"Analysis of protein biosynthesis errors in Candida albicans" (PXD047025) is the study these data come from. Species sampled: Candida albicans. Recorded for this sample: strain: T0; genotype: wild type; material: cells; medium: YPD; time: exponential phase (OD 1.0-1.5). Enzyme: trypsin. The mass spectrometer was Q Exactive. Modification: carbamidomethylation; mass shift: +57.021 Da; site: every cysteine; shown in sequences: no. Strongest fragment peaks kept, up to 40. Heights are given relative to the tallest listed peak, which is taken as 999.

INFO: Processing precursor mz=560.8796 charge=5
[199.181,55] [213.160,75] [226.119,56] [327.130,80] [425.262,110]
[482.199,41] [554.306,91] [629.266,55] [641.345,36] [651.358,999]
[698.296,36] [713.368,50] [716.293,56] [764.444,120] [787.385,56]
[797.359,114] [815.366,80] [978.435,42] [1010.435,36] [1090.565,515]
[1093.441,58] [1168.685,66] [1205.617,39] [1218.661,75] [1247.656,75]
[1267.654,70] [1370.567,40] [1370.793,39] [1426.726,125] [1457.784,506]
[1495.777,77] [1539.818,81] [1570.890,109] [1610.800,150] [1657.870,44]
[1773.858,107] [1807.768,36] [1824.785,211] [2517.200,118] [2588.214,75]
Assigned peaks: y3 +HLR 425.262; y4 +E 554.306; y5 +P 651.358; y6 +I 764.444; y9 +PND 1090.565; y10 +K 1218.661; y12 +YN 1495.777; y13 +D 1610.800; y14 +Y 1773.858; y21 2517.200; y22 +A 2588.214; b2 +VL 213.160; int. PND 327.130
Interpretation: VLAGSEHFSVYDYNKPNDIPEHLR
Probability correct: 0.90
Formula: C126H186N34O39; Share of listed intensity explained: 54%; Bond coverage: 11 of 23; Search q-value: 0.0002; From protein: Protein-lysine N-methyltransferase EFM5 (EFM5, Q5A653); Position in protein: 129-152; Species: Candida albicans; Order taken from the database: V1-L2, G4-V10, Y13-N14, P16-D18, H22-R24